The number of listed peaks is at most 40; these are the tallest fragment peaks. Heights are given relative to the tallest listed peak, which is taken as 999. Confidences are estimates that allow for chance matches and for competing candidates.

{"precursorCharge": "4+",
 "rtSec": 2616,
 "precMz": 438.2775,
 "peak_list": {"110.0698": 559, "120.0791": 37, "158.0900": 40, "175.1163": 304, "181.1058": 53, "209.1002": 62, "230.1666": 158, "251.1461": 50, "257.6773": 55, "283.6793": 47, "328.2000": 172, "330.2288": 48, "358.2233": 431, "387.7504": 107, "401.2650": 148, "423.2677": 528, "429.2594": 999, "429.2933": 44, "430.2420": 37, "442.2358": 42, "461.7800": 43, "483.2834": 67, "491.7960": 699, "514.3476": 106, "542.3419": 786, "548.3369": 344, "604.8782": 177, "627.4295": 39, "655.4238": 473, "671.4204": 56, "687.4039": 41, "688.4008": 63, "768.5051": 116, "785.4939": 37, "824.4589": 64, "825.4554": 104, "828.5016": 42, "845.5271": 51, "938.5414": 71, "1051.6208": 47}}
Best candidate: (+229.16)-QAILLHAK(+229.16)LER - 0.99
Chemical formula: C74[13C]8H142N20[15N]2O19 | Precursor mass error: -12.6 ppm | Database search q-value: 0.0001 | Species: Mus musculus | Measured neutral mass: 1749.081 Da | Order not shown by the fragments: K8-E10
Annotated peaks:
175.1163	y1+ +R
387.7504	y4++ +K(+229.16)LE
845.5271	y5+ +A
423.2677	y5++
491.7960	y6++ +H
328.2000	y6+++
548.3369	y7++ +L
604.8782	y8++ +L
358.2233	b1+ +(+229.16)-Q
429.2594	b2+ +A
542.3419	b3+ +I
655.4238	b4+ +L
768.5051	b5+ +L
158.0900	y1-NH3+
828.5016	y5-NH3+
483.2834	y6-NH3++
330.2288	a1+
401.2650	a2+
514.3476	a3+
627.4295	a4+
181.1058	int. HA-CO
209.1002	int. HA
251.1461	int. LH
429.2933	int. AK(+229.16)
671.4204	int. AK(+229.16)LE
110.0698	imm H
230.1666	tag ion

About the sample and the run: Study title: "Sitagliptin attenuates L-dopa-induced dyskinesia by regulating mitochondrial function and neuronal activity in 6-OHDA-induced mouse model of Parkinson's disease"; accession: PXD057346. The sample was taken from Mus musculus. Conditions of this sample: run type: fraction series; material: striatum; mixed conditions: vehicle + L-dopa and sitagliptin + L-dopa; fraction: fraction 01. The protein sample was treated with trypsin for digestion. Recorded with HCD fragmentation (instrument: Orbitrap Exploris 240).